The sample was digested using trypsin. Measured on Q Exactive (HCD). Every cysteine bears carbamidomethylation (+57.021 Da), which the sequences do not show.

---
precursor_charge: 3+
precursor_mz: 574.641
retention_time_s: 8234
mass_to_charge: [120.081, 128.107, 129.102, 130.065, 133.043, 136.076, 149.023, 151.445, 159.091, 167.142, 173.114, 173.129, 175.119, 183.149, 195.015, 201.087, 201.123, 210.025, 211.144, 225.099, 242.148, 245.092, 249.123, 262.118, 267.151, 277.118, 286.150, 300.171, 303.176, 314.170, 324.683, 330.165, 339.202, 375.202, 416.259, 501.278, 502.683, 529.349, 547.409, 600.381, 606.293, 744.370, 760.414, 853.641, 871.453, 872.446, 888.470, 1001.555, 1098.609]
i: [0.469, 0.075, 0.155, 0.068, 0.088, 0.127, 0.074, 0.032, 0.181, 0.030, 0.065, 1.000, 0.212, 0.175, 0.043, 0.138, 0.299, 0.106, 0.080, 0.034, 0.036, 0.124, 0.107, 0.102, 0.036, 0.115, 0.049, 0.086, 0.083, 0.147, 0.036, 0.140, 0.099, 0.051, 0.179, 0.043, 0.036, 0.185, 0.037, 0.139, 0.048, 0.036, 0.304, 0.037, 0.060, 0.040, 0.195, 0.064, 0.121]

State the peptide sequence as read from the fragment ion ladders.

Precursor m/z 574.641 at 3+ works out to 1720.901 Da neutral mass.

y ladder, read from the C-terminal end, beginning with water plus a proton (19.018):
y1 175.119: +156.101 = R
y2 303.176: +128.057 = Q
y3 416.259: +113.083 = L/I
y4 529.349: +113.090 = L/I
y5 600.381: +71.032 = A
y6 760.414: +160.033 = C(+57.02)
y7 888.470: +128.056 = Q
y8 1001.555: +113.085 = L/I
y9 1098.609: +97.054 = P
From the final y ion to the full peptide (MH+): 623.30 = an unresolved gap

b series | from N-terminus | start H+ (1.007):
b2 201.123: +200.116 = perhaps L/I + S, or T + V (order unknown)
b3 330.165: +129.042 = E

Across the two ladders, b 330.165 to the complement of y 1098.609: 294.14 = a gap consistent with F + F

From these steps alone: [gap 200.116]E[gap 294.14]PLQCALLQR. Each L may be isoleucine.

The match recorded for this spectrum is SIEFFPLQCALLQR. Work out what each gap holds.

200.116 Da is SI, whose residues add up to 200.116.
294.14 Da is FF, whose residues add up to 294.137.
Its calculated mass is 1720.897 Da, and the precursor gives 1720.901.

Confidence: 0.99
Ion assignments: imm(F) (120.081), imm(C(cam)) (133.043), a2 (173.129), y1 (175.119), int. PL-CO (183.149), b2 (201.123), int. PL (211.144), int. LQ (242.148), int. EF-CO (249.123), int. EF (277.118), y2-NH3 (286.150), y2 (303.176), b3 (330.165), int. PLQ (339.202), y3 (416.259), y8^2+ (501.278), y4 (529.349), y5 (600.381), b5-H2O (606.293), y6 (760.414), y7-NH3 (871.453), y7 (888.470), y8 (1001.555), y9 (1098.609)